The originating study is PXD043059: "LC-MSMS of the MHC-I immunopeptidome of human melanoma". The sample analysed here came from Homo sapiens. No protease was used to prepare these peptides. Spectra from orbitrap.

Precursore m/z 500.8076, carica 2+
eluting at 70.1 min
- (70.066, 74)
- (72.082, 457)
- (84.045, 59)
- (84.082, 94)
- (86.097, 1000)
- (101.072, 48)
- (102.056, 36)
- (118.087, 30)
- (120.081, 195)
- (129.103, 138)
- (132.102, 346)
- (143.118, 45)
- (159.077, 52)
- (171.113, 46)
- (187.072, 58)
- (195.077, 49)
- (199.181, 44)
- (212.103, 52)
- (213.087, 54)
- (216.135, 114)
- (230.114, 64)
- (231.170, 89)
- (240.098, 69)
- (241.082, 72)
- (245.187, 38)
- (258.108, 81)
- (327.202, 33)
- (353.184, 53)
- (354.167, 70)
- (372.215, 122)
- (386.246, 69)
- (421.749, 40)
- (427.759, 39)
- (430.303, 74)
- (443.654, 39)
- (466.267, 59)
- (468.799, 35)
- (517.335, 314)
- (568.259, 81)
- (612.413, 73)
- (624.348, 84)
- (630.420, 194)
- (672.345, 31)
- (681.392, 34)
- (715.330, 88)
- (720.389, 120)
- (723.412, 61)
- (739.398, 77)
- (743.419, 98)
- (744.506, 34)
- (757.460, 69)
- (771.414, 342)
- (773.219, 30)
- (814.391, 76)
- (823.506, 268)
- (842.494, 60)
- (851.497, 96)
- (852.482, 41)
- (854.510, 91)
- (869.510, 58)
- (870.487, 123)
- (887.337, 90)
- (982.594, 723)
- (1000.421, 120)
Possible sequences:
1. QELLSKGLI	0.50
2. QEIISKGLI	0.50
Leucine and isoleucine cannot be told apart here.
Observed mass: 999.601 Da
Ions assigned for the leading candidate: imm(E-H2O) = 84.045, imm(K-NH3) = 84.082, imm(L/I) = 86.097, a1 = 101.072, imm(E) = 102.056, y1 = 132.102, a2 = 230.114, b2-H2O = 240.098, b2-NH3 = 241.082, y2 = 245.187, b2 = 258.108, b3-H2O = 353.184, b3-NH3 = 354.167, y4 = 430.303, b4-H2O = 466.267, y5 = 517.335, y6-H2O = 612.413, y6 = 630.420, b6-H2O = 681.392, b7-NH3 = 739.398, b8-H2O = 851.497, b8-NH3 = 852.482, b8 = 869.510